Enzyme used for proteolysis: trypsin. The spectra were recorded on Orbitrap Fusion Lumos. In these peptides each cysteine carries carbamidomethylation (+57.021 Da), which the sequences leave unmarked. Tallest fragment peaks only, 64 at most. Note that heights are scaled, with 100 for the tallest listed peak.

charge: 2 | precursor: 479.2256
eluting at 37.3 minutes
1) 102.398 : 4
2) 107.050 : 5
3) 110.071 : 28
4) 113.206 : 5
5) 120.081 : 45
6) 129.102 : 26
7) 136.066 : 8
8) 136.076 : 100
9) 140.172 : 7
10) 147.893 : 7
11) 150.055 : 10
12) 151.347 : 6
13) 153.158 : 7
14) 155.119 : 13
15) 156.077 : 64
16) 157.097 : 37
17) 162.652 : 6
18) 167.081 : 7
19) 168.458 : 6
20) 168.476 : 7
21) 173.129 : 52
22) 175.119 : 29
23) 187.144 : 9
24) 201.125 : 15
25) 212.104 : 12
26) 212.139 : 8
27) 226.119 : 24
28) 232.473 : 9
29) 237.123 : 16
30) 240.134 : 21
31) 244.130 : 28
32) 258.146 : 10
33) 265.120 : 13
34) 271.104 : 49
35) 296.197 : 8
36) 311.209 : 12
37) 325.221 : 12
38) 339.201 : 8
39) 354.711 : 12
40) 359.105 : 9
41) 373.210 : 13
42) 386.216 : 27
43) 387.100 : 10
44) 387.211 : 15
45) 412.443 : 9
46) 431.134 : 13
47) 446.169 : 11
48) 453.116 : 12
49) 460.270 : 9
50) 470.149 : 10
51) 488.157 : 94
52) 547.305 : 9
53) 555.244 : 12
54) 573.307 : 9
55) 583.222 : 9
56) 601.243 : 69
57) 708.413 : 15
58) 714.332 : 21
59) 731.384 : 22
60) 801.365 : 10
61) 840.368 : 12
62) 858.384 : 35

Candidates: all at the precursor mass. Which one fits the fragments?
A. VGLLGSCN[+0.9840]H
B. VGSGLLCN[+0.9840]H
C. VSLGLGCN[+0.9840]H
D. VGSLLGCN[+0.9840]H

Answer: D
Compare the matched b and y ions: 6 for A, 8 for B, 6 for C and 10 for D.

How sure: high, 99%
What each peak is: y1 (156.077), y2 (271.104), y3 (431.134), y4 (488.157), y5 (601.243), y6 (714.332), y7 (801.365), y8 (858.384), b2 (157.097), b3 (244.130), y4-H2O (470.149), y8-H2O (840.368), b3-H2O (226.119), b4-H2O (339.201), a2 (129.102), internal-SL-CO (173.129), internal-SL (201.125), internal-GSL-H2O (240.134), internal-GSL (258.146), internal-LGCN[+0.9840] (446.169), imm(H) (110.071)